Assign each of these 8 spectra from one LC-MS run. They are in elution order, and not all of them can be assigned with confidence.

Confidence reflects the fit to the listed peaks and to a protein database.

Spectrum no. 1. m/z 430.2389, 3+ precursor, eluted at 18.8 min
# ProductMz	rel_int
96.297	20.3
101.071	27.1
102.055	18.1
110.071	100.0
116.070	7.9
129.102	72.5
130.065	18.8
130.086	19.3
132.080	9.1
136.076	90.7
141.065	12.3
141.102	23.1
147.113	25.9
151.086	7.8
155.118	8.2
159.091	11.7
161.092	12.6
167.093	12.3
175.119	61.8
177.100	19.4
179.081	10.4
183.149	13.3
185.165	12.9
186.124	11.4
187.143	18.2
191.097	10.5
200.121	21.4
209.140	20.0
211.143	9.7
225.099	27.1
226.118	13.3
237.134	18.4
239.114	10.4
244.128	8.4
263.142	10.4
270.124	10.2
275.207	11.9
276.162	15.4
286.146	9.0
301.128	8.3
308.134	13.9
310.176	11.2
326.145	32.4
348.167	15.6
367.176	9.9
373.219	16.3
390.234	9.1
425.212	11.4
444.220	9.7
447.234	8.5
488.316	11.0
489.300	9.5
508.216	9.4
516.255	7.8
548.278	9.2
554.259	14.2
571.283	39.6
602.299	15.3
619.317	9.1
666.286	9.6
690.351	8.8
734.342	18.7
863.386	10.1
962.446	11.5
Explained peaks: 110.071 = immonium H | 136.076 = immonium Y | 129.102 = y1-H2O | 101.071 = immonium Q | 147.113 = y1 | 130.086 = y1-NH3 | 602.299 = y5-NH3 | 226.118 = internal-AAT-H2O | 186.124 = b1 | 310.176 = y2 | 548.278 = y4 | 619.317 = y5 | 690.351 = y6 | 447.234 = y3 | 244.128 = internal-AAT
Ranking:
  [+57.0215]-KTLAQAATHYK [0.45]
  K[+57.0215]TLAQAATHYK [0.15]

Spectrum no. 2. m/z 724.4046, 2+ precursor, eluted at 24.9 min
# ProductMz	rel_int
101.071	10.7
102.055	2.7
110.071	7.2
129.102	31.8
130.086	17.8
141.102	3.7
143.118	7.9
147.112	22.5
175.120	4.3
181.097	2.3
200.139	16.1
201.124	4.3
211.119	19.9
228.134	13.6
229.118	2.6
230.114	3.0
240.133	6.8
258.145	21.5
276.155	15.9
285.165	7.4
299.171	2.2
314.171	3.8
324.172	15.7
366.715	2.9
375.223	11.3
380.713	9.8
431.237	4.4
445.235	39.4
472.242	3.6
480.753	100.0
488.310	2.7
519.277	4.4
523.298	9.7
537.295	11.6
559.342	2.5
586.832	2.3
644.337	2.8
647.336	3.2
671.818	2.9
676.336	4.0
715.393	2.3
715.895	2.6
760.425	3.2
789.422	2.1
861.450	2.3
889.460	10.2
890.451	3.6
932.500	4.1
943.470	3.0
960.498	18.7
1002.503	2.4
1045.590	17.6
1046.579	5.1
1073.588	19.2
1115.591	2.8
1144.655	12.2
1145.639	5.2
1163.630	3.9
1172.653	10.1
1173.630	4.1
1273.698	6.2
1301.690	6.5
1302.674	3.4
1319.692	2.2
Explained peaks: 480.753 = b8^2 | 445.235 = b7^2 | 129.102 = y1-H2O | 147.112 = y1 | 258.145 = y2-H2O | 1073.588 = b9 | 960.498 = b8 | 130.086 = y1-NH3 | 1045.590 = a9 | 276.155 = y2 | 1144.655 = a10 | 537.295 = b9^2 | 375.223 = y3 | 101.071 = a1 | 889.460 = b7 | 1172.653 = b10 | 380.713 = b6^2 | 285.165 = b2 | 110.071 = immonium H | 1301.690 = b11 | 1273.698 = a11 | 1145.639 = y10-H2O | 519.277 = b4 | 201.124 = internal-VE-CO | 932.500 = a8 | 676.336 = internal-PHQLEA | 1163.630 = y10 | 314.171 = internal-LEA | 472.242 = b8-NH3^2 | 760.425 = b6 | 647.336 = b5 | 943.470 = b8-NH3 | 102.055 = immonium E | 488.310 = y4 | 715.895 = prec-NH3^2 | 229.118 = internal-VE | 559.342 = y5 | 715.393 = prec-H2O^2 | 586.832 = b10^2
Ranking:
  [+57.0215]-ARPHQLEAIVEK [0.65]

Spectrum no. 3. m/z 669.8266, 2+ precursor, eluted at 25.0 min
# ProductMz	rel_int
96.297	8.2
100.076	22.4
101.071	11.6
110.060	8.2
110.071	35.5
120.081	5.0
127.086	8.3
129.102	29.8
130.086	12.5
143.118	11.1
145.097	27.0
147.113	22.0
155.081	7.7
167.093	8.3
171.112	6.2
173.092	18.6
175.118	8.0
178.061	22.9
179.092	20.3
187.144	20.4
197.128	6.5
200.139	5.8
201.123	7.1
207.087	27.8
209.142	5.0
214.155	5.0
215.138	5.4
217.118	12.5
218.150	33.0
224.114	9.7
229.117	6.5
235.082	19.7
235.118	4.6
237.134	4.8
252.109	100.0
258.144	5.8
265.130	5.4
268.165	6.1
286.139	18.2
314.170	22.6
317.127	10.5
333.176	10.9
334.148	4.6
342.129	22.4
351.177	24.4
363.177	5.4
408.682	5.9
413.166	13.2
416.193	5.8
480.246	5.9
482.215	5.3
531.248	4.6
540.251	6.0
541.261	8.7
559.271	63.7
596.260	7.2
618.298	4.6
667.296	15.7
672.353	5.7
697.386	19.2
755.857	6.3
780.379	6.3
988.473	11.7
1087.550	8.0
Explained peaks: 252.109 = b2 | 559.271 = y5 | 110.071 = immonium H | 218.150 = y2 | 129.102 = y1-H2O | 351.177 = b3 | 342.129 = internal-PED | 147.113 = y1 | 667.296 = b6 | 413.166 = internal-PEDA | 130.086 = y1-NH3 | 988.473 = y9 | 333.176 = y3 | 317.127 = internal-MNA | 224.114 = a2 | 541.261 = y5-H2O | 1087.550 = y10 | 596.260 = b5 | 201.123 = y2-NH3 | 780.379 = b7 | 416.193 = internal-VMNA | 200.139 = y2-H2O | 672.353 = y6 | 482.215 = b4 | 237.134 = internal-HV | 334.148 = b6^2
Ranking:
  [+57.0215]-GHVMNALPEDAK [0.50]
  GH[+57.0215]VMNALPEDAK [0.20]

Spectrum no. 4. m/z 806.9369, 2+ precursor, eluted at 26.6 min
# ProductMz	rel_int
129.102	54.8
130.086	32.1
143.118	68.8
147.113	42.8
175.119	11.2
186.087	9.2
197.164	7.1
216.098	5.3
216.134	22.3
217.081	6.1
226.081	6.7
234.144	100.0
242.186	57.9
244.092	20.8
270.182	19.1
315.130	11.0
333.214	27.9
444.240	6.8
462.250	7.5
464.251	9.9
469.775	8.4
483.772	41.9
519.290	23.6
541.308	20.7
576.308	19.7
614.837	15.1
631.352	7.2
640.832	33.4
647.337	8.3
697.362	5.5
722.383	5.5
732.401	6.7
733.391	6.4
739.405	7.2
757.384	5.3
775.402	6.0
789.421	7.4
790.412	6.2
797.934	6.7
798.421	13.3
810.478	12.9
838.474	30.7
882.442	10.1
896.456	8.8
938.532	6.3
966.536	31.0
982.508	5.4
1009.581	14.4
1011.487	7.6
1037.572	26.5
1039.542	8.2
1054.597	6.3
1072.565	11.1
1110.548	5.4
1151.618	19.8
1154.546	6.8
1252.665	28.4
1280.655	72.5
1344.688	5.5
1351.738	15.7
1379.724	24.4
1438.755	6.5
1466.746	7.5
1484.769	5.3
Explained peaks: 234.144 = y2 | 1280.655 = b11 | 143.118 = a1 | 242.186 = a2 | 129.102 = y1-H2O | 147.113 = y1 | 483.772 = b8^2 | 640.832 = b11^2 | 130.086 = y1-NH3 | 966.536 = b8 | 838.474 = b7 | 1252.665 = a11 | 333.214 = y3 | 1037.572 = b9 | 1379.724 = b12 | 519.290 = b9^2 | 216.134 = y2-H2O | 244.092 = internal-NE | 541.308 = b4 | 1151.618 = b10 | 270.182 = b2 | 1351.738 = a12 | 614.837 = y11^2 | 1009.581 = a9 | 798.421 = prec-NH3^2 | 810.478 = a7 | 1072.565 = y10 | 315.130 = internal-ANE | 186.087 = internal-AN | 647.337 = y6 | 1466.746 = b13 | 462.250 = y4 | 739.405 = b6 | 444.240 = y4-H2O | 226.081 = internal-NE-H2O | 797.934 = prec-H2O^2 | 1438.755 = a13 | 775.402 = y7 | 722.383 = b6-NH3 | 216.098 = internal-NE-CO | 757.384 = y7-H2O
Ranking:
  [+57.0215]-LVDRPTVQANEVSK [0.65]

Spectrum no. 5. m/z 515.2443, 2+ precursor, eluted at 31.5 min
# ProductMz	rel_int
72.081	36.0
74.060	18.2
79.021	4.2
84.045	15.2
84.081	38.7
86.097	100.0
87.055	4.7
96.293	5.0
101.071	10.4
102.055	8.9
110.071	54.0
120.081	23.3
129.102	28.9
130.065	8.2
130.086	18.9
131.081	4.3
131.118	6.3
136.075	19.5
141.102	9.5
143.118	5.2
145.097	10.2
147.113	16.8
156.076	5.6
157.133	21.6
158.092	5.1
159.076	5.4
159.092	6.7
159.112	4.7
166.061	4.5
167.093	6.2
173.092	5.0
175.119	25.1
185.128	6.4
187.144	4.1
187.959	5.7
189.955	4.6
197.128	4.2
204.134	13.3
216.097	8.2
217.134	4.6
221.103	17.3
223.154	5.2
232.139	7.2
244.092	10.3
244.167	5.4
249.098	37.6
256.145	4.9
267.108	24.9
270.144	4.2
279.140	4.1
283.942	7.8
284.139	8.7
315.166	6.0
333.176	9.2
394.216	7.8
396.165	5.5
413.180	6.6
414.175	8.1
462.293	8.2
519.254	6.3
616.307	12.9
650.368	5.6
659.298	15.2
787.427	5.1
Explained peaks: 110.071 = immonium H | 84.081 = immonium K-NH3 | 249.098 = b2-H2O | 129.102 = y1-H2O | 267.108 = b2 | 120.081 = immonium F | 130.086 = y1-NH3 | 147.113 = y1 | 84.045 = immonium E-H2O | 616.307 = y4 | 333.176 = y2 | 102.055 = a1 | 414.175 = b3 | 159.092 = immonium W | 519.254 = y3 | 315.166 = y2-H2O | 396.165 = b3-H2O
Ranking:
  EHFPWE[+57.0215]K [0.75]

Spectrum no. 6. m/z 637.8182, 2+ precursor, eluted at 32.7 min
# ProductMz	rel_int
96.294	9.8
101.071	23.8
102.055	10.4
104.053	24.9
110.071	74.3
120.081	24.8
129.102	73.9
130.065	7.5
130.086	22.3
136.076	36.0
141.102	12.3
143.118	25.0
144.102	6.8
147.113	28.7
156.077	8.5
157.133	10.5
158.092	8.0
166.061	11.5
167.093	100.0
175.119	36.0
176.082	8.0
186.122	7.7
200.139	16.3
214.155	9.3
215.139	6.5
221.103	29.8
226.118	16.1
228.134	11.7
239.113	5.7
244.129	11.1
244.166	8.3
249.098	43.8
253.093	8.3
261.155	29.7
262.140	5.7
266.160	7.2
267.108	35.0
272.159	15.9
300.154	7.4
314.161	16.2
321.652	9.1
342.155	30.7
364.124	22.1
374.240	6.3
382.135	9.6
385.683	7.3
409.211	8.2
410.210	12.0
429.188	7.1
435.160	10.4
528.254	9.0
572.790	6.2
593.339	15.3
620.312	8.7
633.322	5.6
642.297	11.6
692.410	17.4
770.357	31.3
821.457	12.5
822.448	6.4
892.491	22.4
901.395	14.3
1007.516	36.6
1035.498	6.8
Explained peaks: 167.093 = a1 | 110.071 = immonium H | 129.102 = y1-H2O | 770.357 = b6 | 342.155 = b2 | 261.155 = y2 | 147.113 = y1 | 104.053 = immonium M | 120.081 = immonium F | 101.071 = immonium Q | 130.086 = y1-NH3 | 314.161 = a2 | 901.395 = b7 | 642.297 = b5 | 244.129 = y2-NH3 | 321.652 = b5^2 | 528.254 = b4 | 385.683 = b6^2 | 429.188 = b3 | 374.240 = y3
Ranking:
  H[+57.0215]FSVNQMINK [0.35]
  [+57.0215]-HFSVNQMINK [0.30]

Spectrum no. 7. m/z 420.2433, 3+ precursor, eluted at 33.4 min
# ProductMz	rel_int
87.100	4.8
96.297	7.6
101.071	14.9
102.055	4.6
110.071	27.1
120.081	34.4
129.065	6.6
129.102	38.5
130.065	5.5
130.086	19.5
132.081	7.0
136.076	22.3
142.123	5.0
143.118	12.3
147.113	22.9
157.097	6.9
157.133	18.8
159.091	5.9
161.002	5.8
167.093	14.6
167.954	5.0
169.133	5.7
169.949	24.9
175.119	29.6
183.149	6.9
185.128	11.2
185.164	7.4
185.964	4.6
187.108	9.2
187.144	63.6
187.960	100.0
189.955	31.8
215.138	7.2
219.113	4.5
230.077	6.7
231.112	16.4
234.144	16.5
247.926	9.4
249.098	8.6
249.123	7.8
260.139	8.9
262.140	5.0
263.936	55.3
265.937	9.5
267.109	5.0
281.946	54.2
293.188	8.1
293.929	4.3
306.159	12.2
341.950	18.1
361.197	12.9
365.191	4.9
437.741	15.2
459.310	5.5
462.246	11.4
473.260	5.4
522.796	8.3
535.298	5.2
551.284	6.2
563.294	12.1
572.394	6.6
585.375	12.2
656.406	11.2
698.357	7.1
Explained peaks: 187.144 = a2 | 129.102 = y1-H2O | 110.071 = immonium H | 147.113 = y1 | 136.076 = immonium Y | 130.086 = y1-NH3 | 234.144 = y2 | 437.741 = y7^2 | 522.796 = y9^2 | 215.138 = b2 | 473.260 = y8^2 | 365.191 = internal-VAH[+57.0215]
Ranking:
  TLVAH[+57.0215]GLYLSK [0.70]

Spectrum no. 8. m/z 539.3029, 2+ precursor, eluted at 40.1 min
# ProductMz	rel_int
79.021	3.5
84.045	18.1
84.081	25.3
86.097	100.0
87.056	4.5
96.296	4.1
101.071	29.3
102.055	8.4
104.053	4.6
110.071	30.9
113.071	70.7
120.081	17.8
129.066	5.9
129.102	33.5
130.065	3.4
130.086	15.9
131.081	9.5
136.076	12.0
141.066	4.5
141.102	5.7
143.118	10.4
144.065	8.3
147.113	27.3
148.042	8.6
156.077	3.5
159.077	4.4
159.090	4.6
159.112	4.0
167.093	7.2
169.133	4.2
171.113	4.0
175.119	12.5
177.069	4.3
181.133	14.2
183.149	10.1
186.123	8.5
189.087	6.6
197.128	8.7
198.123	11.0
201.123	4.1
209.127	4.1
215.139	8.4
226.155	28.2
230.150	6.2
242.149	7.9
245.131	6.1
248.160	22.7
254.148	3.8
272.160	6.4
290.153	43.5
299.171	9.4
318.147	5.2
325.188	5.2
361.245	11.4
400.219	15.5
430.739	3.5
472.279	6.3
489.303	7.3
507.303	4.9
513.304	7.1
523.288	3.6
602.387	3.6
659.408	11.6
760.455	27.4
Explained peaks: 86.097 = immonium L/I | 290.153 = a2 | 129.102 = y1-H2O | 101.071 = immonium Q | 760.455 = y7 | 147.113 = y1 | 84.081 = immonium K-NH3 | 248.160 = y2 | 84.045 = immonium Q-NH3 | 130.086 = y1-NH3 | 400.219 = internal-TGIQ | 659.408 = y6 | 361.245 = y3 | 299.171 = internal-GIQ | 489.303 = y4 | 272.160 = internal-ITG | 472.279 = y4-NH3 | 230.150 = y2-H2O | 318.147 = b2 | 507.303 = prec-CH4SO^2 | 104.053 = immonium M | 177.069 = a1 | 254.148 = b2-CH4SO | 602.387 = y5
Ranking:
  [+57.0215]-M[+15.9949]ITGIQITK [0.70]

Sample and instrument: The sample comes from Escherichia coli. The proteins were cleaved with trypsin. Acquired on Q Exactive with HCD.